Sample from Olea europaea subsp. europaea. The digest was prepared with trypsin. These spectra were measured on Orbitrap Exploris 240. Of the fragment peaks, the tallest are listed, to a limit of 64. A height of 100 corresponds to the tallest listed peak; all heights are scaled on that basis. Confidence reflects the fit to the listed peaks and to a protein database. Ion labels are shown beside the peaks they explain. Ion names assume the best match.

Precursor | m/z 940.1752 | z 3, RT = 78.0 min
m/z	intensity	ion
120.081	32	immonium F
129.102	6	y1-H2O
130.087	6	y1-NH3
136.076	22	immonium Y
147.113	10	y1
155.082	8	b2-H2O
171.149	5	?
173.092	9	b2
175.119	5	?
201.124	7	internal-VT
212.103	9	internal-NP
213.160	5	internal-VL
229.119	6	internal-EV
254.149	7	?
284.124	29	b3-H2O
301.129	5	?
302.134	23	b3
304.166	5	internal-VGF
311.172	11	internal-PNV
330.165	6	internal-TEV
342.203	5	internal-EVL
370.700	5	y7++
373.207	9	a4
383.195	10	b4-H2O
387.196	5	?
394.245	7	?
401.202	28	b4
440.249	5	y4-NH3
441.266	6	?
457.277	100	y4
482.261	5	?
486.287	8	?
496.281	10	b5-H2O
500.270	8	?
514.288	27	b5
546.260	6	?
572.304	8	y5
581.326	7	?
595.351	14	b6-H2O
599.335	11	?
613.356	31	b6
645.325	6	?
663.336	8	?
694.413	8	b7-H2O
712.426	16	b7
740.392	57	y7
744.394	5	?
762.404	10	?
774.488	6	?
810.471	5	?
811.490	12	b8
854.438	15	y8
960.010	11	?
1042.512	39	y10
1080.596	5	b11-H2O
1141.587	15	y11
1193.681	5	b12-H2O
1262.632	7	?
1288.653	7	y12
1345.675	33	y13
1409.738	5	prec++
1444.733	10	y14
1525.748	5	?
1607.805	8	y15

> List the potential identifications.
ATEVLVVVEGTLYVGFVTSNPADPNVK
How sure: strong
Other candidates: n/a

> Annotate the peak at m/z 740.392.
The ion y7 gives the peak at m/z 740.392; it corresponds to the last 7 residues (PADPNVK), charge 1+.

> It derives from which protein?
Germin 2-1 isoform X1 (OLEA9_A104942, A0A8S0QK06), residues 119 to 145 (not unique: other genes encoding it, 3).

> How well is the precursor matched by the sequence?
The theoretical value, m/z 940.1673, yields a relative error of +8.4 ppm.

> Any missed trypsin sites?
None present.